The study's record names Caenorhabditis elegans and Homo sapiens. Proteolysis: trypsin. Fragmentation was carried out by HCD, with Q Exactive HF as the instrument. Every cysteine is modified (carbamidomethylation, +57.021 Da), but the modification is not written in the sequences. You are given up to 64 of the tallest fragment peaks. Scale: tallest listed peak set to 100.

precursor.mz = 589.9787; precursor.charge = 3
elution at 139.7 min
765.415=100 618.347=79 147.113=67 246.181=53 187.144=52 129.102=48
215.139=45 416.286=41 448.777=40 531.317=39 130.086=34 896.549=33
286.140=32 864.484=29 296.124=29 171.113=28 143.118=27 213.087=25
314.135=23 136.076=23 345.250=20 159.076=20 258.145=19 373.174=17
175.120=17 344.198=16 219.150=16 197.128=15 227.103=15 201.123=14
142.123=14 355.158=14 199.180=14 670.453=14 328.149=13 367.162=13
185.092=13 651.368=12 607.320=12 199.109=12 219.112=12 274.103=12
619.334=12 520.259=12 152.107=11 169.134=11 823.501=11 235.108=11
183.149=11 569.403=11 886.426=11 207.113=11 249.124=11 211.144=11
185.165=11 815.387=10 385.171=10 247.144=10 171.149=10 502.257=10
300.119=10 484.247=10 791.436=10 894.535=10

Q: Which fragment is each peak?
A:
y1-18: 129.10
y1-17: 130.09
int AV-28: 143.12
y1: 147.11
int AS: 159.08
int AV: 171.11
int SP: 185.09
a2: 187.14
b2-18: 197.13
int FS-28: 207.11
int PD: 213.09
b2: 215.14
int FA: 219.11
int VF-28: 219.15
int FS: 235.11
y2: 246.18
int VF: 247.14
int TF: 249.12
int SN[Deamidated]A: 274.10
int N[Deamidated]AV: 286.14
int PDT-18: 296.12
int SPD: 300.12
int PDT: 314.14
b3-18: 344.20
y3: 345.25
int SN[Deamidated]AV: 373.17
int PDTA: 385.17
y4: 416.29
y5: 531.32
y6: 618.35
y7: 765.42
b8-18: 815.39
y8: 864.48
b9-18: 886.43

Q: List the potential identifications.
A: LTFASPDTAVFSN[Deamidated]AVVK
How sure: 99%
Other contenders: none in contention

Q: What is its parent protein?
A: ATP synthase subunit delta, mitochondrial (F58F12.1, Q09544, Caenorhabditis elegans), residues 33 to 49.

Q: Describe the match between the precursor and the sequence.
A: Calc. m/z 589.9770, error +2.9 ppm.